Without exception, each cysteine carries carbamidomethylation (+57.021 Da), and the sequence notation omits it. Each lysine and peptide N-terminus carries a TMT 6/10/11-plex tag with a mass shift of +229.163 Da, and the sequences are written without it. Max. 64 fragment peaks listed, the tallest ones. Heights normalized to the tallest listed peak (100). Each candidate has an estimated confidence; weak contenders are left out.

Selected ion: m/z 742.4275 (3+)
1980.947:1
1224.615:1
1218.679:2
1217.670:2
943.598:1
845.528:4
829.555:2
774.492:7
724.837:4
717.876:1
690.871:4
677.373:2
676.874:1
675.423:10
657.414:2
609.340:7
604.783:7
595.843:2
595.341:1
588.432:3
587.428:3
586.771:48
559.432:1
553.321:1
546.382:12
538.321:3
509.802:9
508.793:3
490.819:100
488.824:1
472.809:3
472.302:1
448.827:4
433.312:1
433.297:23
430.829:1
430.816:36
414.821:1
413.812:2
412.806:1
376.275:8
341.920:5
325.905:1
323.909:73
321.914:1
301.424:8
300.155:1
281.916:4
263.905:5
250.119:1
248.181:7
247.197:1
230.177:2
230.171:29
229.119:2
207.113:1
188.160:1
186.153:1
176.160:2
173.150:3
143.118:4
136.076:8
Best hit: KLENCNYAVELGK (confidence 0.60) or KIENCNYAVELGK (confidence 0.35)
Leucine and isoleucine cannot be told apart here.
What each peak is under the best match: 136.08 [imm. Y], 230.17 [cleaved tag], 376.28 [y1], 433.30 [y2], 472.30 [b4++], 546.38 [y3], 559.43 [a1], 587.43 [b1], 609.34 [b6++], 657.41 [y4-H2O], 675.42 [y4], 690.87 [b7++], 717.88 [b8-NH3++], 774.49 [y5], 829.56 [b3], 845.53 [y6], 943.60 [b4], 1217.67 [b6], 1218.68 [b6 isotope]

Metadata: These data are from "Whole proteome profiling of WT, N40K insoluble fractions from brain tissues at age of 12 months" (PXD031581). Sample from Mus musculus. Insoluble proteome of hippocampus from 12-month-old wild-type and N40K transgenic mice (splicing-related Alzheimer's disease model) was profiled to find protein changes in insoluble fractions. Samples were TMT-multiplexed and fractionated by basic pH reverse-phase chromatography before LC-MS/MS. The sample: run type: fraction series; material: hippocampus; time: 12 months of age; extract: RIPA-insoluble fraction (8 M urea, 2% SDS); tmt mix: wild type and N40K transgenic; fraction: 15. enzyme=trypsin. Note that the data were acquired on Q Exactive HF with HCD fragmentation.